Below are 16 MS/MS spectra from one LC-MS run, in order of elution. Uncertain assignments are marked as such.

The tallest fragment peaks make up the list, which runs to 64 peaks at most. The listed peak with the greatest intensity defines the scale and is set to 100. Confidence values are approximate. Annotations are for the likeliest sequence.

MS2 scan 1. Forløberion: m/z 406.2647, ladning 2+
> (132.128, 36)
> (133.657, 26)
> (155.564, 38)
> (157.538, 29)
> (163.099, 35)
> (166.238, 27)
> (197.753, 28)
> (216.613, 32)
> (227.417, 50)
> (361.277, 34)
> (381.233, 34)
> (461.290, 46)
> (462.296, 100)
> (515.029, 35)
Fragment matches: -
Call: not identified
Measured neutral mass: 810.515 Da

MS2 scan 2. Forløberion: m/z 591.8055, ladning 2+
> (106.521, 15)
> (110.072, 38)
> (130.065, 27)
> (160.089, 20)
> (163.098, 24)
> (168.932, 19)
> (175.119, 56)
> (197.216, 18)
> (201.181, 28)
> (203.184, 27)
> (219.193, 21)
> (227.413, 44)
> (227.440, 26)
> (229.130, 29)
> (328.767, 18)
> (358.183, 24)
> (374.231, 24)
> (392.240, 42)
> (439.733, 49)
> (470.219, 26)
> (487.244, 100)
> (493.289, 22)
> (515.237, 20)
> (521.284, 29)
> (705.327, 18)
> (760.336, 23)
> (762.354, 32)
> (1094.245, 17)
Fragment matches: -
Call: none found
Measured neutral mass: 1181.596 Da

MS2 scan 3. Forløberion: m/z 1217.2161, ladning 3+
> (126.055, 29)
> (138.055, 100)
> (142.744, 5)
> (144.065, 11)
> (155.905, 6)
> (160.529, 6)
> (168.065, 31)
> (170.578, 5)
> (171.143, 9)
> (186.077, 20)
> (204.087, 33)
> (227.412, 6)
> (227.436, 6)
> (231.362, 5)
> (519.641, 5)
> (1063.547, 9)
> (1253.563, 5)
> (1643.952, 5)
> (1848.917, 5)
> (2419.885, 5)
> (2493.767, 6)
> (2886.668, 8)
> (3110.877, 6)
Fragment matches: -
Call: unknown
Measured neutral mass: 3648.626 Da

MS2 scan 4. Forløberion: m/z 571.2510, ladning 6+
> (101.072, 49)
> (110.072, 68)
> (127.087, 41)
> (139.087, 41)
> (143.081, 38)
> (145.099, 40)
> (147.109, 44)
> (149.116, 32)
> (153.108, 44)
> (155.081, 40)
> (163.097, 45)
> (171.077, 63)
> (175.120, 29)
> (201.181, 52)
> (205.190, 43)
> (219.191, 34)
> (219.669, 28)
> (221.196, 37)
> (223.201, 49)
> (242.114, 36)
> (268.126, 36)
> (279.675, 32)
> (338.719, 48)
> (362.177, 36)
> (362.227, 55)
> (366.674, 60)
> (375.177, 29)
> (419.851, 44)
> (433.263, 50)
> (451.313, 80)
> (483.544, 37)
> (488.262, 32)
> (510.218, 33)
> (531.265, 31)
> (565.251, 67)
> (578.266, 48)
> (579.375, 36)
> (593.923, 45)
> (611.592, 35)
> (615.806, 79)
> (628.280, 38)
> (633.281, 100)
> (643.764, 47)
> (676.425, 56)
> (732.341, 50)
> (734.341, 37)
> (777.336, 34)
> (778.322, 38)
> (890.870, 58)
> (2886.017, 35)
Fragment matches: -
Call: unidentified
Measured neutral mass: 3421.462 Da

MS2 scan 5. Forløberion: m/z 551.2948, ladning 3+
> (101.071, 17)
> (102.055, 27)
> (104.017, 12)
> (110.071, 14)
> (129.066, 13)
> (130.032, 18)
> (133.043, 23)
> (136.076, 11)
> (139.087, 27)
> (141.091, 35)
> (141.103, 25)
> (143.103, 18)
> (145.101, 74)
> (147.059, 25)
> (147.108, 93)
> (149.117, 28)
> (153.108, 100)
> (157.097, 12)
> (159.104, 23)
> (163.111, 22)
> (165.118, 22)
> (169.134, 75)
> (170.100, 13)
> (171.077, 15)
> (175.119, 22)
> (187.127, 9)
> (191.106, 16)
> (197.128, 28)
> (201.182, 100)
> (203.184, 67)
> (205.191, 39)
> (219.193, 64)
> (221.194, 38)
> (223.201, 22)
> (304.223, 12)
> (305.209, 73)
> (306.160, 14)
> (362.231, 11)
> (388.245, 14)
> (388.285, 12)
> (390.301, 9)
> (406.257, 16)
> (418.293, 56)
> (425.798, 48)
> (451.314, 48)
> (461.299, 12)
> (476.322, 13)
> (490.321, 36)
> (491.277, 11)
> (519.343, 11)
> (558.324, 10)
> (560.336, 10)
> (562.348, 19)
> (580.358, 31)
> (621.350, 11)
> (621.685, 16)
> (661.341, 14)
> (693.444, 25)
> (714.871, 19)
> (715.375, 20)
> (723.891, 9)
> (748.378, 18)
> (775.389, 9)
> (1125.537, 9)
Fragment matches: y1 (175.119) | y6 (661.341) | y7 (748.378) | b1 (406.257) | b2 (519.343) | Imm-Q (101.071) | Imm-E (102.055)
Call: (+304.21)-TLQEQSGAMNIR, 60%
Measured neutral mass: 1650.863 Da

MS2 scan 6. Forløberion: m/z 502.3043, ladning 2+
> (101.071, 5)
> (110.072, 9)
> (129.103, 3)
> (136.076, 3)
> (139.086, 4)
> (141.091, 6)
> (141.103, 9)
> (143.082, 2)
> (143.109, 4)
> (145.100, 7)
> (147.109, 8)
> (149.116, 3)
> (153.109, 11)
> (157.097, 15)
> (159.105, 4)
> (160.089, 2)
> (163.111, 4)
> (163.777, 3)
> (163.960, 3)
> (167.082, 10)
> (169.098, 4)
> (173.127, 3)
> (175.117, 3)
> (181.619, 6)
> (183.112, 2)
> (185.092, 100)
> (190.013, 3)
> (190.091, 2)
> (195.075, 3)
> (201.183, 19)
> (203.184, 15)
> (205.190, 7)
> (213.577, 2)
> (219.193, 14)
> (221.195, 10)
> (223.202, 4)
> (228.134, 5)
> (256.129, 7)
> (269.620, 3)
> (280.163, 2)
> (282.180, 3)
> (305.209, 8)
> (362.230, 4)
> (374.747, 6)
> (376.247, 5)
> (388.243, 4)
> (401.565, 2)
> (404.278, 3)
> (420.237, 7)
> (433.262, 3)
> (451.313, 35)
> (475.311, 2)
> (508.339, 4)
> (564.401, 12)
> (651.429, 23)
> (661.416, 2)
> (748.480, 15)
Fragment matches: y1 (451.313) | y2 (564.401) | y3 (651.429) | y4 (748.480) | y4^2+ (374.747) | b2 (185.092) | b3 (256.129) | b2-18 (167.082) | a2 (157.097) | a3 (228.134) | int AP-28 (141.103) | int AA (143.082) | int AP (169.098)
Call: (+42.01)-AAAPSLK(+304.21), 65%
Measured neutral mass: 1002.594 Da

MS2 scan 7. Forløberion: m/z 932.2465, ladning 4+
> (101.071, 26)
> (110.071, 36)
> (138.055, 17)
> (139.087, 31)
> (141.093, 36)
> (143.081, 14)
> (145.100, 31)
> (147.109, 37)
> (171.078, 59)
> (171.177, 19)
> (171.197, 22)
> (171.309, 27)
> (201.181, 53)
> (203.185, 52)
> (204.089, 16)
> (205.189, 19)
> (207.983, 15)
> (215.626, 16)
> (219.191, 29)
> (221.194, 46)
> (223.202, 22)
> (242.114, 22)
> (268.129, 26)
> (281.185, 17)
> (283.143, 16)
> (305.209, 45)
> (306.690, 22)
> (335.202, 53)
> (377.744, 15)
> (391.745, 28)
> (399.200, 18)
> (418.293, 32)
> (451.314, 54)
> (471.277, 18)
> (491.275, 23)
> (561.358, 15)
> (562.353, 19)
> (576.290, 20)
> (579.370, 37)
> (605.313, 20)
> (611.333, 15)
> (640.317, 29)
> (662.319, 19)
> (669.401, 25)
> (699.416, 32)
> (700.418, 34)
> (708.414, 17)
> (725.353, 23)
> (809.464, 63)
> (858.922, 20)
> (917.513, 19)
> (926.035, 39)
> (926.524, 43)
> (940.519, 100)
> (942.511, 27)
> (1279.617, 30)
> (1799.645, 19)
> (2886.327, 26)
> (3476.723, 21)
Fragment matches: y1 (451.314) | y2 (579.370) | y3 (708.414) | y4 (809.464) | b1 (418.293) | b3^2+ (306.690) | b4 (669.401) | b4^2+ (335.202) | b5^2+ (391.745) | b12^2+ (926.035) | y2-17 (562.353) | b12-17^2+ (917.513) | Imm-Q (101.071) | Imm-H (110.071) | intact tag (305.209)
Call: (+304.21)-LGHGLLSGEYSK(+304.21)PAPESGDGEQVTEQK(+304.21), 90%
Share of listed intensity explained: 30%
Species: Capra hircus
Measured neutral mass: 3724.957 Da

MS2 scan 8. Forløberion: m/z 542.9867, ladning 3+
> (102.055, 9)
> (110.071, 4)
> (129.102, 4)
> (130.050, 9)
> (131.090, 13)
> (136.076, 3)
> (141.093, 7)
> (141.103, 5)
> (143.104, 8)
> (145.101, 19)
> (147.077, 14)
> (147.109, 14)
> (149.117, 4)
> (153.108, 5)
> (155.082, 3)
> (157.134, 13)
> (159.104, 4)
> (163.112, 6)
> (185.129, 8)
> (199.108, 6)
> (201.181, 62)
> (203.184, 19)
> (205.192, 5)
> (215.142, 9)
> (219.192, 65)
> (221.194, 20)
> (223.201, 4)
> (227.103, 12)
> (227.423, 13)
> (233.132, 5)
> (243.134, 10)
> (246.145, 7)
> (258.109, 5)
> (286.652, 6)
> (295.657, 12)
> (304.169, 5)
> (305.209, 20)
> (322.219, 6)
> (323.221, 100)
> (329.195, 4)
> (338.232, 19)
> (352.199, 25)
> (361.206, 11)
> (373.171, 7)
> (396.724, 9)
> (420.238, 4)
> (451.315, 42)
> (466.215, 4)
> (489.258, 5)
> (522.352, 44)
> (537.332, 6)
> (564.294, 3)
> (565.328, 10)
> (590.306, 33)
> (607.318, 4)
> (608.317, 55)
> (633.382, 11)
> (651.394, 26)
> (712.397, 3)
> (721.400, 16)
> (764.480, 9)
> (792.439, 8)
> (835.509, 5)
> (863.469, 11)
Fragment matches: y1 (451.315) | y2 (522.352) | y5 (835.509) | b4 (721.400) | b5 (792.439) | Imm-E (102.055) | intact tag (305.209)
Call: (+304.21)-SSLEAELAAK(+304.21), 30%; alternatively (+304.21)-SSELAELAAK(+304.21), 30%
Measured neutral mass: 1625.938 Da

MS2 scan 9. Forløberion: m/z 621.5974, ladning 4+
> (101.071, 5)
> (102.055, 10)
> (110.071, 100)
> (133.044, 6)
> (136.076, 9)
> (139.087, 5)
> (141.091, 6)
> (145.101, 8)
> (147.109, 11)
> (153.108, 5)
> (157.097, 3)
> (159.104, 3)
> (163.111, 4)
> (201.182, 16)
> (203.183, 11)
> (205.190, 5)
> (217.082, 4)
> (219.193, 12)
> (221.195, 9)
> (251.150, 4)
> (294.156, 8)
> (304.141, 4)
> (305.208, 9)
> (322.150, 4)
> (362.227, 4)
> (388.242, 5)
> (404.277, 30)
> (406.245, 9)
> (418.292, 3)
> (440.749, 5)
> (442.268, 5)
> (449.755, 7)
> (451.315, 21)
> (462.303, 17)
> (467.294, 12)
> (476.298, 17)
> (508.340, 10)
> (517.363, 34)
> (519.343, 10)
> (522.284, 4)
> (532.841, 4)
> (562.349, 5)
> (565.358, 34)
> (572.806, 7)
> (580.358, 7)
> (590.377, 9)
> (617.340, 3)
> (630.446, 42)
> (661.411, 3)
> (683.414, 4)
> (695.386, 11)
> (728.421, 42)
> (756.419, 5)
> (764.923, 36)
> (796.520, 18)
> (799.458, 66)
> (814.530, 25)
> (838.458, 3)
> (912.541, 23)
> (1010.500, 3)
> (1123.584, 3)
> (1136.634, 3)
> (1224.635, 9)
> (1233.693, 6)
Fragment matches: y1 (451.315) | y2 (580.358) | y3 (695.386) | b2 (519.343) | b3 (590.377) | b4 (661.411) | b12^2+ (764.923) | b13^2+ (838.458) | y2-18 (562.349) | b12-17^2+ (756.419) | prec-17^4+ (617.340) | Imm-Q (101.071) | Imm-E (102.055)
Call: (+304.21)-TLAAQQGRPVSDFLDEK(+304.21), 90%
Share of listed intensity explained: 16%
Measured neutral mass: 2482.360 Da

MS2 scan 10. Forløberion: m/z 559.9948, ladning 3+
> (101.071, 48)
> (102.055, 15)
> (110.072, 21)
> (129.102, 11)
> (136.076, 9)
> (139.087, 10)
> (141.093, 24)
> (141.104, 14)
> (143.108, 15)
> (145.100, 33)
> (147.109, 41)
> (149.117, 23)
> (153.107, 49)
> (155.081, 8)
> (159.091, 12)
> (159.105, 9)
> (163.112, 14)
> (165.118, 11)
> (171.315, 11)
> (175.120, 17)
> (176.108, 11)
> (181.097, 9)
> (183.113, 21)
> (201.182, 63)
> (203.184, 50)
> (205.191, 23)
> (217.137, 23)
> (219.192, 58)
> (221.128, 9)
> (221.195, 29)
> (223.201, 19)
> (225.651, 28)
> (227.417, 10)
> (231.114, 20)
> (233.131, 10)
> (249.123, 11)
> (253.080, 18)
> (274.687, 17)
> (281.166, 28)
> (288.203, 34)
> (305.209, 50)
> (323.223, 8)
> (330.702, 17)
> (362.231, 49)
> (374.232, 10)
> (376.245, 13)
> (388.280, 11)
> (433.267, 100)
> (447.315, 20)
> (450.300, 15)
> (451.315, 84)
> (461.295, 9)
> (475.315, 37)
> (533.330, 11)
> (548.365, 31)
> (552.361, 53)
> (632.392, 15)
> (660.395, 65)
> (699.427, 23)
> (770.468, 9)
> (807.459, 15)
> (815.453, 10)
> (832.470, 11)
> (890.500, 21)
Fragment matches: y1 (451.315) | y2 (552.361) | y3 (699.427) | y4 (770.468) | b1 (433.267) | b3 (660.395) | b4 (807.459) | b5-18 (890.500) | a2 (533.330) | a3 (632.392) | Imm-Q (101.071) | intact tag (305.209)
Call: (+304.21)-QQVFTAFTK(+304.21), 98%
Share of listed intensity explained: 31%
Measured neutral mass: 1676.963 Da

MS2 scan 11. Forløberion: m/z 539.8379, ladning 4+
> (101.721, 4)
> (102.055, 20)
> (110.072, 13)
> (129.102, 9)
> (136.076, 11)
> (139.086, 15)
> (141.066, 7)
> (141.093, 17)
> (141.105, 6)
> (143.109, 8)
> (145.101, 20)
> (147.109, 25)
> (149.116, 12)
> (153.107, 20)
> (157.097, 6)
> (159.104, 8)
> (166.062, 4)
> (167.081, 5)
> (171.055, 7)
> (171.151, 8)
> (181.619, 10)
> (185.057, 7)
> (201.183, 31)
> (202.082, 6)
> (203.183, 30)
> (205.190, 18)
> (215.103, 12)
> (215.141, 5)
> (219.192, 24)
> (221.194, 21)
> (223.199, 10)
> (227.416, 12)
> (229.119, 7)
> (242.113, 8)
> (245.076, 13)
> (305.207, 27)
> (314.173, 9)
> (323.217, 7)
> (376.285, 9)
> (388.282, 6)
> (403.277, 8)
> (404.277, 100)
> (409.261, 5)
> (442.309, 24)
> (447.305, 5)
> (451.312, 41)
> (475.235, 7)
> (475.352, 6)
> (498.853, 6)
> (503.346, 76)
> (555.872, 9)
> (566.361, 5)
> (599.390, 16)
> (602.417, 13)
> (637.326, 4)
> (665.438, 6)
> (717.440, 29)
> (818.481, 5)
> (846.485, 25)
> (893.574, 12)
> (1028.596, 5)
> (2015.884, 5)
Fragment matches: y1 (451.312) | y2^2+ (442.309) | y3^2+ (498.853) | y4^2+ (555.872) | y5^2+ (599.390) | b1 (404.277) | b2 (503.346) | b3 (602.417) | b4 (717.440) | b5 (846.485) | y9-18^2+ (818.481) | b7-18 (1028.596) | a1 (376.285) | a2 (475.352) | Imm-E (102.055)
Call: (+304.21)-VVVDELSNLK(+304.21)K(+304.21), 99%
Share of listed intensity explained: 42%
Measured neutral mass: 2155.322 Da

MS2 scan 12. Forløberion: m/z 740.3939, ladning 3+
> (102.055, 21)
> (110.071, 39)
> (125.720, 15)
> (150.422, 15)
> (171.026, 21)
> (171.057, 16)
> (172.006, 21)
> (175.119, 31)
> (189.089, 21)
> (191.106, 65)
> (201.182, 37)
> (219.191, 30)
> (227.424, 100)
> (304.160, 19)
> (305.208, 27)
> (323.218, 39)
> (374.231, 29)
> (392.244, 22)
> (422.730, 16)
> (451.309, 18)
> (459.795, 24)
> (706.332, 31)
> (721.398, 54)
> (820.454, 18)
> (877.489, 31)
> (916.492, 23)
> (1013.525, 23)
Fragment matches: y1 (175.119) | y2 (304.160) | y6 (706.332) | y9 (1013.525) | b1 (392.244) | b4 (721.398) | b6 (877.489) | Imm-E (102.055)
Call: (+304.21)-STLDVGLESPPLSVSEER, 90%
Share of listed intensity explained: 29%
Measured neutral mass: 2218.160 Da

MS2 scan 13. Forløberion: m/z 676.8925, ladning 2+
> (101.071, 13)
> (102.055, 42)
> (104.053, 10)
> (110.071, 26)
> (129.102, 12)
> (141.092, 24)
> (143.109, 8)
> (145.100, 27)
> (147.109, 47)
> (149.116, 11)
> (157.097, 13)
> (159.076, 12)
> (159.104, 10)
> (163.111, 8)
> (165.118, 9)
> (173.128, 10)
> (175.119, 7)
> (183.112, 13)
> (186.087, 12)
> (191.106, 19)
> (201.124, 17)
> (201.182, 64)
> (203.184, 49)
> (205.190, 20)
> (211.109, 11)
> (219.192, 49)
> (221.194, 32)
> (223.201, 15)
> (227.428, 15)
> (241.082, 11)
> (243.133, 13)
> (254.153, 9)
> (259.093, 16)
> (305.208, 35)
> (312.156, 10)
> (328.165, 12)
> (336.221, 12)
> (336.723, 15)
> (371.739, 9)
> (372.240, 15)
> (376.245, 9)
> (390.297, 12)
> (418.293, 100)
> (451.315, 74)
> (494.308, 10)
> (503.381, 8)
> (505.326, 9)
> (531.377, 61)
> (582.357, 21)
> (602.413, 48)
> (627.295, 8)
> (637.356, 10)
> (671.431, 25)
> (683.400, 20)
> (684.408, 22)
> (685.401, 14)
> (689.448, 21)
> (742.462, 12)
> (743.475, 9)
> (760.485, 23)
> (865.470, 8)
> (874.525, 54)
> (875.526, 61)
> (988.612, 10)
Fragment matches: -
Call: no confident match
Measured neutral mass: 1351.770 Da

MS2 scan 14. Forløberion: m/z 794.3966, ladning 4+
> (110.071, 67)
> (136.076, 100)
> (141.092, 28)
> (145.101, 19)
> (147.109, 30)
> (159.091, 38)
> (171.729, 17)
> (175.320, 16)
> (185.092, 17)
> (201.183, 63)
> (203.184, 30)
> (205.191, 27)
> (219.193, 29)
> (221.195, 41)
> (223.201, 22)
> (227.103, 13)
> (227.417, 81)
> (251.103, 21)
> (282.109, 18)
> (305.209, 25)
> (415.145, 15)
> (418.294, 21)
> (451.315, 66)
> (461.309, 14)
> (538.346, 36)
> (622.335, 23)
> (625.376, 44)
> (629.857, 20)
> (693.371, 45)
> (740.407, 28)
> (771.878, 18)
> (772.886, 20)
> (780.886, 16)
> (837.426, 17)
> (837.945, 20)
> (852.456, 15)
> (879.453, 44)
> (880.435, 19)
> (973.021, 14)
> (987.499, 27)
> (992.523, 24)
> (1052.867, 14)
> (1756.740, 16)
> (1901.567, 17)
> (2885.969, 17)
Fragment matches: y1 (451.315) | y2 (538.346) | y3 (625.376) | y4 (740.407) | b3 (622.335) | b4 (693.371) | b5 (879.453) | b6 (992.523) | b11^2+ (780.886) | b12^2+ (837.426) | b11-18^2+ (771.878) | int PS (185.092) | int DPSD (415.145) | Imm-H (110.071) | Imm-Y (136.076) | Imm-W (159.091)
Call: (+304.21)-STEAWIENTSHLLADPSDYDSSK(+304.21), 90%
Share of listed intensity explained: 46%
Measured neutral mass: 3173.557 Da

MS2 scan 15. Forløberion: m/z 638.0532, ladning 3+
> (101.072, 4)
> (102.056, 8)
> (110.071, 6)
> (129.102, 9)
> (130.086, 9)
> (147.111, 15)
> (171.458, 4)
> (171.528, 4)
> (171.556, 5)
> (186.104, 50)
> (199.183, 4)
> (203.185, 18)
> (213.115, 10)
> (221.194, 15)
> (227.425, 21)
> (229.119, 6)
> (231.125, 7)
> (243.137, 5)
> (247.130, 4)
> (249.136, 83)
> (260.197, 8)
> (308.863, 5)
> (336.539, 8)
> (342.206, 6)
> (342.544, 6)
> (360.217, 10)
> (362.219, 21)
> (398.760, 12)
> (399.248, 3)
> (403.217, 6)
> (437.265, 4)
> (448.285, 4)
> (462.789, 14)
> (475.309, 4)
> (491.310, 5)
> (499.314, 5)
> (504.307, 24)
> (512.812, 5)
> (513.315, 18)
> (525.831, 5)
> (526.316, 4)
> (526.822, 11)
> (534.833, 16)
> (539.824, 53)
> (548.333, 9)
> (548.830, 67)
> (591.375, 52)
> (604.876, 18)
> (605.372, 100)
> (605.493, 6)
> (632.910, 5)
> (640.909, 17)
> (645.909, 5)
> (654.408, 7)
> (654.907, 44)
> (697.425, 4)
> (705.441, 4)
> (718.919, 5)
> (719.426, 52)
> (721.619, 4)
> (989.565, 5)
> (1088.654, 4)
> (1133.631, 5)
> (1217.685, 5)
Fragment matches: -
Call: no reliable match
Measured neutral mass: 1911.138 Da

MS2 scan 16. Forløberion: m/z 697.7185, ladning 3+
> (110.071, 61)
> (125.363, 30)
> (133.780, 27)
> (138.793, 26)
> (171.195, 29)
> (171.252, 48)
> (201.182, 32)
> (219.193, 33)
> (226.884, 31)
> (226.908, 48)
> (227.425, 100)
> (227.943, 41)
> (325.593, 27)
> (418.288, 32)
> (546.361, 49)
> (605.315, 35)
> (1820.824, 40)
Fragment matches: -
Call: unidentified
Measured neutral mass: 2090.134 Da

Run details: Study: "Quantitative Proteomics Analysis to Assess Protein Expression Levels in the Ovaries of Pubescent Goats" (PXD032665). Material from Capra hircus was analysed. Recorded for this sample: strain: Anhui white goat; material: ovary; itraq mix: prepubertal and pubertal ovaries. enzyme=trypsin. The experiment used Q Exactive HF as its mass spectrometer.